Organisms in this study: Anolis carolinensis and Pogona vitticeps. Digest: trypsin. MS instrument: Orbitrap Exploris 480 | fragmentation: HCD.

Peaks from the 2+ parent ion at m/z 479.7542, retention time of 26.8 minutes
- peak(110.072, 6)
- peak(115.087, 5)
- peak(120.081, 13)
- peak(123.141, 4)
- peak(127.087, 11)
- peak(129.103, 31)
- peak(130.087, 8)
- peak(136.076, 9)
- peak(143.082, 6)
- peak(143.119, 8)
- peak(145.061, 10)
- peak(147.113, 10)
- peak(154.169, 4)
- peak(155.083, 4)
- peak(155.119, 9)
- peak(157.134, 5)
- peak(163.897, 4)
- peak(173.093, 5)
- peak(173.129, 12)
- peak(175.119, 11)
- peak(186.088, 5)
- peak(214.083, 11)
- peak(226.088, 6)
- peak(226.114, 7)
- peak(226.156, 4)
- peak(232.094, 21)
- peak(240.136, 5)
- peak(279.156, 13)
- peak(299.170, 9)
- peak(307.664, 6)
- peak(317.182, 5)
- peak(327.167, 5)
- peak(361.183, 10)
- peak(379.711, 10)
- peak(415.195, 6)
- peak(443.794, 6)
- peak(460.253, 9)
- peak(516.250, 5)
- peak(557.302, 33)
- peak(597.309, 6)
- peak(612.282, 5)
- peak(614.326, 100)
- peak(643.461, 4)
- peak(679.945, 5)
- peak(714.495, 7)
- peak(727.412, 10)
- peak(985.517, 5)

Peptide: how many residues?
10 residues long.

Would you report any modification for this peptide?
No, none to report.

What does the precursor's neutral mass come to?
957.494 Da; that is (m/z − 1.00728) times 2.

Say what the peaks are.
[(614.326, "y6"), (557.302, "y5"), (232.094, "b3"), (279.156, "y5(2+)"), (127.087, "internal GP-CO"), (175.119, "y1"), (214.083, "b3-H2O"), (727.412, "y7"), (361.183, "y3"), (145.061, "b2"), (460.253, "y4"), (307.664, "y6(2+)"), (597.309, "y6-NH3"), (327.167, "b4-H2O"), (155.083, "internal GP")]

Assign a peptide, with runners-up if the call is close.
#1 SGSIGPVGER, probability 99%

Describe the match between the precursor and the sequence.
The m/z should be 479.7513 in theory, so the error is +6.1 ppm.

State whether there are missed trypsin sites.
None were missed.

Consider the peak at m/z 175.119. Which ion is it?
m/z 175.119 is identified as y1, representing the last residue (R), charge 1+.

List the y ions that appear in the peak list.
y1, y3, y4, y5, y6 and y7.